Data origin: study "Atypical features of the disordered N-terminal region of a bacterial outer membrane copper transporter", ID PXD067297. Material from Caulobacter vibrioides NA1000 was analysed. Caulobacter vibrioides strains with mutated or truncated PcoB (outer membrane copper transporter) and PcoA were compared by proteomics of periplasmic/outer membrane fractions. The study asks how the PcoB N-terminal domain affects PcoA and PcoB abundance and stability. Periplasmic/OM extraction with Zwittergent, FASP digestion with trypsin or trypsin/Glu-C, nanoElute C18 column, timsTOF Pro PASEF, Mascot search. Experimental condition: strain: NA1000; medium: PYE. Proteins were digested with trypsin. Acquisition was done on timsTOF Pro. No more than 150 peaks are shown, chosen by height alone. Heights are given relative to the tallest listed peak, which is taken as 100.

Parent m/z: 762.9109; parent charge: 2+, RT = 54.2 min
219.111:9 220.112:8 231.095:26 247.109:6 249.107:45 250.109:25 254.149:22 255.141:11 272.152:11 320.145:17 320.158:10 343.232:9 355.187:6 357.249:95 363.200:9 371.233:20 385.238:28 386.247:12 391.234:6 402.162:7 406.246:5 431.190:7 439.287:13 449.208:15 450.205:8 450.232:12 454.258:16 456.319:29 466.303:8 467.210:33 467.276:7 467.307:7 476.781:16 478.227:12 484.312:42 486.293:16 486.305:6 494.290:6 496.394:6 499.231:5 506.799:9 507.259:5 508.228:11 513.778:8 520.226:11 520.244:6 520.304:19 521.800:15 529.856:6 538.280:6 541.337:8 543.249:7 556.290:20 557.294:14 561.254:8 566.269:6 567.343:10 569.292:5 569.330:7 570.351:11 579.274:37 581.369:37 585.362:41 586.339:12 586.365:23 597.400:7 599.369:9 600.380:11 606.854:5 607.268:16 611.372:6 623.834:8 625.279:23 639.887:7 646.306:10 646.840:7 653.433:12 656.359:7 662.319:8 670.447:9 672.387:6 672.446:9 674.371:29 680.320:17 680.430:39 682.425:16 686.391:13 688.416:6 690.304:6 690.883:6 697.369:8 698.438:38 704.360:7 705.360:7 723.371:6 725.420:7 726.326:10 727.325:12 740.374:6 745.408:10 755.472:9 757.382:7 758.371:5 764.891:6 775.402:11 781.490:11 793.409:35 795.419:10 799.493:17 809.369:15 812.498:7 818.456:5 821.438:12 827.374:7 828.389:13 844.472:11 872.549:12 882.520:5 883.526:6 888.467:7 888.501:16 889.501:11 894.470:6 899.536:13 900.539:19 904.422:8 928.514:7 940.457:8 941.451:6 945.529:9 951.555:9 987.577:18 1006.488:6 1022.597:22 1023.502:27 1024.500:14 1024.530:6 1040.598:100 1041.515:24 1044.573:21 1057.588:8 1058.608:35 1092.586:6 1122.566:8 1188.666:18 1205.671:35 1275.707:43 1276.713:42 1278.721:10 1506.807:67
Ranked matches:
  LTGLVTLTTSAFATE (99%)
Elemental formula: C68H113N15O24; Backbone bonds with an ion: 10 of 14; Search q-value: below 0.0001; Observed mass: 1523.807 Da
Interpreted peaks: 219.111 int. AF; 231.095 y2-H2O; 249.107 y2; 254.149 b3-H2O; 320.145 y3; 320.158 int. FAT; 357.249 a4; 385.238 b4; 449.208 y4-H2O; 456.319 a5; 466.303 b5-H2O; 467.210 y4; 484.312 b5; 520.244 y5-H2O; 567.343 b6-H2O; 585.362 b6; 586.365 b6 isotope; 607.268 y6-H2O; 625.279 y6; 670.447 a7; 680.430 b7-H2O; 698.438 b7; 726.326 y7; 781.490 b8-H2O; 799.493 b8; 809.369 y8-H2O; 827.374 y8; 882.520 b9-H2O; 883.526 b9-H2O isotope; 900.539 b9; 940.457 y9; 987.577 b10; 1023.502 y10-H2O; 1024.500 y10-H2O isotope; 1040.598 b11-H2O; 1041.515 y10; 1058.608 b11; 1122.566 y11-H2O; 1205.671 b12